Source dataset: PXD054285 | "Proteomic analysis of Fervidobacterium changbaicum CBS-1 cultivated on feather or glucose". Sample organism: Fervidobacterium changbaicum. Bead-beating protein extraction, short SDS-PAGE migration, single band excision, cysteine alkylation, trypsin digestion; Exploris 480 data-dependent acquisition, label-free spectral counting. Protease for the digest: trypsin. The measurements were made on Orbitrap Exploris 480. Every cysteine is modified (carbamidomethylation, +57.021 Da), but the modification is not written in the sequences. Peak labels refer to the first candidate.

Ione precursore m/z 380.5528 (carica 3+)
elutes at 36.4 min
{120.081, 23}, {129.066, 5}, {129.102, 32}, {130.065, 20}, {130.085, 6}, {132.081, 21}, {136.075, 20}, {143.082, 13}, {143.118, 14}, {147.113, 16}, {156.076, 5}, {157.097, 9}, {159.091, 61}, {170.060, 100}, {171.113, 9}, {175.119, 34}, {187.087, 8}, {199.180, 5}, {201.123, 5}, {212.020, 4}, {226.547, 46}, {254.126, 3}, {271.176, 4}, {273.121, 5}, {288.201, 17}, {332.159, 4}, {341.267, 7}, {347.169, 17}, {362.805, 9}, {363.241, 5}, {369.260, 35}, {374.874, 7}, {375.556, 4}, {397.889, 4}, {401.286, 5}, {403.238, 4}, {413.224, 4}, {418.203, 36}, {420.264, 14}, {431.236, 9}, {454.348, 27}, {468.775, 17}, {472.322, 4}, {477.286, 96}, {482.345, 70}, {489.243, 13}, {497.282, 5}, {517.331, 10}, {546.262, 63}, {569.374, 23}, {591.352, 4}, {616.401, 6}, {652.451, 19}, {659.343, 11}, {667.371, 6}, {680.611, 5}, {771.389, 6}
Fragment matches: y1 175.12, y2 288.20, y3 401.29, y4 472.32, y5 569.37, y6^2 363.24, y7^2 420.26, y8^2 477.29, y2-17 271.18, y8-17^2 468.78, p-17^3 374.87, imm W 159.09
Top candidate: WNNRPALLR - 80% or WNNRPALIR - 15%
The I/L forms fit the peaks equally well.
Observed mass: 1138.637 Da